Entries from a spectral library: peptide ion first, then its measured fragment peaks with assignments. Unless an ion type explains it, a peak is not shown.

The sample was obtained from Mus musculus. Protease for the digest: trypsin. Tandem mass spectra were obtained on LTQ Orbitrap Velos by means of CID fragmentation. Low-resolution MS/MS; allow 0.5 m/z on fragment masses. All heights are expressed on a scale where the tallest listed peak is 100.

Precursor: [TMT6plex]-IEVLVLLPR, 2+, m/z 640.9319
	255.1, 19 <y2-NH3>
	272.1, 15 <y2>
	315.2, 15 <a1>
	343.3, 23 <b1>
	385.2, 10 <y3>
	444.4, 10 <a2>
	472.3, 51 <b2>
	498.4, 18 <y4>
	571.4, 38 <b3>
	597.4, 28 <y5>
	632.0, 56 <p-H2O^2>
	684.5, 42 <b4>
	710.5, 40 <y6>
	783.5, 87 <b5>
	809.5, 50 <y7>
	896.5, 100 <b6>
	897.5, 10 <b6 isotope>
	938.5, 86 <y8>
	939.5, 13 <y8 isotope>
	1009.6, 53 <b7>
Confidence: almost certain

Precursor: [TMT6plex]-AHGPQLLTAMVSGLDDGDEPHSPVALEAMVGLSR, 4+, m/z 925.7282
	360.8, 15 <b5^2>
	417.5, 18 <b6^2>
	473.8, 8 <b7^2>
	560.0, 30 <b9^2>
	625.6, 38 <b10^2>
	675.1, 43 <b11^2>
	718.6, 40 <b12^2>
	747.1, 10 <b13^2>
	782.5, 10 <y15^2>
	803.7, 16 <b14^2>
	815.4, 12 <b6-H2O>
	847.2, 9 <y16^2>
	904.9, 9 <y17^2>
	990.5, 22 <y19^2>
	1004.8, 15 <b18^2>
	1048.2, 36 <y20^2>
	1069.2, 17 <b19^2>
	1104.8, 28 <y21^2>
	1133.2, 100 <y22^2>
	1291.9, 19 <y25^2>
	1327.4, 11 <y26^2>
	1328.2, 14 <b24^2>
Confidence: almost certain